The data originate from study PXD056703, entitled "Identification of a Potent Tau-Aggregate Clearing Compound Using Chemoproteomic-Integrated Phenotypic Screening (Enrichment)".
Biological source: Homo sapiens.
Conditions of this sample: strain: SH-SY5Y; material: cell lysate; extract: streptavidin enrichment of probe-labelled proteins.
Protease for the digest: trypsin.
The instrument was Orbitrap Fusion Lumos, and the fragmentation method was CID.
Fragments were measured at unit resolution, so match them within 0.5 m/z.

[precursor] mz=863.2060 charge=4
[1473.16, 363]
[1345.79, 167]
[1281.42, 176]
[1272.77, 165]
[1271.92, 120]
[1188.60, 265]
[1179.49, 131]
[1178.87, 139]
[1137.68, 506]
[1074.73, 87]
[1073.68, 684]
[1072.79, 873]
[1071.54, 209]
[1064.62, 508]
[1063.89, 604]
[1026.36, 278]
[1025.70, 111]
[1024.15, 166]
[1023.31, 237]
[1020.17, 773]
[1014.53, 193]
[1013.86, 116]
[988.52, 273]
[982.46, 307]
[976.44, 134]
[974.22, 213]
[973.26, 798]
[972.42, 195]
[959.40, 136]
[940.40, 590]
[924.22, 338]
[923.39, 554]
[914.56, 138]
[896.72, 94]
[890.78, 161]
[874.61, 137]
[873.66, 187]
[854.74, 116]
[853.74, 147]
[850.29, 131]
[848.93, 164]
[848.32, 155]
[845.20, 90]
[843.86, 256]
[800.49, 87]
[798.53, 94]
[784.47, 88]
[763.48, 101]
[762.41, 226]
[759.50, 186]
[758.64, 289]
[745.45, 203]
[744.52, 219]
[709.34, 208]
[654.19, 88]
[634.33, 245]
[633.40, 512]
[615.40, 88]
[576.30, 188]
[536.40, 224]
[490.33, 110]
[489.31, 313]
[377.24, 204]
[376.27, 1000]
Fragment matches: y1 376.27 | y2 489.31 | y3 576.30 | y4 633.40 | y5 762.41 | y15²⁺ 982.46 | b13²⁺ 873.66 | b14²⁺ 923.39 | b15²⁺ 972.42 | b16²⁺ 1023.31 | b17²⁺ 1072.79 | y4-H2O 615.40 | b11²⁺ or y5-H2O 744.52 | y1 13C 377.24 | y2 13C 490.33 | y4 13C 634.33 | y5 13C 763.48
Candidates:
1. MLLADQGQSWK[TMT6plex]EEVVTVETWQEGSLK[TMT6plex] (high, 90%)
Mods: a TMT 6/10/11-plex tag on K11 and a TMT 6/10/11-plex tag on K26 | Calculated monoisotopic mass: 3448.7954 Da | Intensity explained: 33% | Bonds covered: 11 of 25 | Source protein: Glutathione S-transferase P (GSTP1, P09211) | Location: 20-45 | Measured neutral mass: 3448.795 Da | Residues the ladder does not order: M1-K11, E18-Q21